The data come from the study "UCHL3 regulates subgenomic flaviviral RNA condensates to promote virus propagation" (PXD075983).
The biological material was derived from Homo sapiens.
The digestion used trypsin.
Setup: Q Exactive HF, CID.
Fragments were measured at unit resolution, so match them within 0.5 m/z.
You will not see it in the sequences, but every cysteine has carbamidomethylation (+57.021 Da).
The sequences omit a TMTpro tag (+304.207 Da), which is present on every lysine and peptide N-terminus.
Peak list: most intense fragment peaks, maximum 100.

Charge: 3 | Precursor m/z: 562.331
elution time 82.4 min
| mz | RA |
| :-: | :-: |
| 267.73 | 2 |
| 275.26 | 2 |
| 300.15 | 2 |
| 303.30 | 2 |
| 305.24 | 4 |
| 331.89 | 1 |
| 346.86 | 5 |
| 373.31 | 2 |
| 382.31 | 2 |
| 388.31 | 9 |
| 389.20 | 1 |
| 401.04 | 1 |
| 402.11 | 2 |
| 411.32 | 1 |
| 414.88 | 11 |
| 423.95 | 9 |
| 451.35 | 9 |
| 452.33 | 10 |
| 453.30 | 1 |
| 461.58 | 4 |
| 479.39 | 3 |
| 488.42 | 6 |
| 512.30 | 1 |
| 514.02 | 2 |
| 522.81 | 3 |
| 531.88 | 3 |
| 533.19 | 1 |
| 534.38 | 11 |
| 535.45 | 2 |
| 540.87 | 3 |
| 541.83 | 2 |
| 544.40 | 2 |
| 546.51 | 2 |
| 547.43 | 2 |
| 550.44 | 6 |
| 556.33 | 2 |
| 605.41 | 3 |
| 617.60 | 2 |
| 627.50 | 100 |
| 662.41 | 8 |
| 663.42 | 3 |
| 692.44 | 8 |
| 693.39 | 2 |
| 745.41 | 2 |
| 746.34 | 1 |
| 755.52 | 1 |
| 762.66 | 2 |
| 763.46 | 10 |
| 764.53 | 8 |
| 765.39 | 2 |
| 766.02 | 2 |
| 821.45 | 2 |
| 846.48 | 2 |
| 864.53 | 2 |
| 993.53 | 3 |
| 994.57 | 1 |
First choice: FLPTENEVK
Estimated confidence: fairly high
Molecular formula: C65[13C]14H127N13[15N]4O22 | Matched intensity: 19% | Bond coverage: 5 of 8 | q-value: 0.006 | From protein: Formin-like protein 2 (FMNL2, Q96PY5) | Protein's organism: Homo sapiens | Precursor neutral mass: 1683.971 Da | Residues whose order the peaks leave open: L2-P3, E5-E7
What each peak is: y1 +K at 451.35; y2 +V at 550.44; b1 +F at 452.33; b3 +LP at 662.41; b4 +T at 763.46; y4-H2O 2+ at 388.31; b1 iso1 at 453.30; b3 iso1 at 663.42